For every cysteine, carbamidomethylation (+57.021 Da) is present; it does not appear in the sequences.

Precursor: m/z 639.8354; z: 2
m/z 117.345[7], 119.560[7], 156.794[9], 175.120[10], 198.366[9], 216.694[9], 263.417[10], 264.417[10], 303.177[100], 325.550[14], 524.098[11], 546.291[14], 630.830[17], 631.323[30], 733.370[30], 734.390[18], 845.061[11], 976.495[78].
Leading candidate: RHIGPGDKDQR (probable, 90%)
Chemical formula: C52H87N21O17
Mass error: -2.1 ppm
Protein match: Glycine dehydrogenase (decarboxylating), mitochondrial (GLDC, P23378)
Residues: 66-76
Observed mass: 1277.656 Da
Labelled peaks: y_1 at 175.120; y_2 at 303.177; y_4 at 546.291; b_7 at 733.370; b_9 at 976.495; parent-H2O(2+) at 630.830; parent-NH3(2+) at 631.323

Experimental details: The analysed material came from Homo sapiens. Conditions of this sample: material: retinal pigment epithelium, organelle-enriched fraction; clinical group: no AMD (Minnesota Grading System stage 1). For digestion, trypsin was used. The measurements were made on Orbitrap Fusion Lumos.